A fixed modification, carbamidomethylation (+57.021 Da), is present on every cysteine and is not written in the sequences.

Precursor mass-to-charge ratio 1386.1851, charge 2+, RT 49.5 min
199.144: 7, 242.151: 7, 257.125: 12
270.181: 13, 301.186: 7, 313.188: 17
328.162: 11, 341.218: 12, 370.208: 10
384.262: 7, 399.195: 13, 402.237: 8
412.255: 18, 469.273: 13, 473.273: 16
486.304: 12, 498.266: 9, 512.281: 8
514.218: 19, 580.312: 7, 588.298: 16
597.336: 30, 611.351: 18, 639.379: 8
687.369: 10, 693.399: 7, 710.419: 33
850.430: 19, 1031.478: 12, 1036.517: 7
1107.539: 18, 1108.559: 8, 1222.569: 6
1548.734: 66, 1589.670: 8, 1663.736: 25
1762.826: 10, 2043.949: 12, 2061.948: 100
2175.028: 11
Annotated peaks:
* 301.19 = y3 +GPK
* 402.24 = y4 +T
* 473.27 = y5 +A
* 588.30 = y6 +D
* 687.37 = y7 +V
* 850.43 = y8 +Y
* 1036.52 = y9 +W
* 1107.54 = y10 +A
* 1222.57 = y11 +D
* 1548.73 = y14 +PTQ
* 1762.83 = y16 +VD
* 2061.95 = y19 +PSD
* 1031.48 = y19++
* 2175.03 = y20 +L
* 199.14 = b2 +VV
* 270.18 = b3 +A
* 341.22 = b4 +A
* 412.26 = b5 +A
* 469.27 = b6 +G
* 597.34 = b7 +Q
* 710.42 = b8 +L
* 2043.95 = y19-H2O
* 580.31 = b7-NH3
* 693.40 = b8-NH3
* 384.26 = a5
* 242.15 = int QL
* 257.13 = int AGQ
* 313.19 = int VAAA
* 328.16 = int AAGQ
* 370.21 = int AGQL
* 514.22 = int PSDVD
Candidates, best first:
1. VVAAAGQLPSDVDPTQDAWYVDATGPK (prob. 0.99)
Mods: none; Elemental formula: C123H187N31O42; Calculated monoisotopic mass: 2770.3450 Da; Precursor mass error: +3.8 ppm; Intensity explained: 83%; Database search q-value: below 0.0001; Protein's organism: Myxococcus xanthus; Observed mass: 2770.356 Da

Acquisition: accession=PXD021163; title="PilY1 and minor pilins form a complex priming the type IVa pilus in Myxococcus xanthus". Biological source: Myxococcus xanthus DK 1622. Sample conditions: strain: DK1622 derivative. Protein cleavage by trypsin. Which instrument? Q Exactive.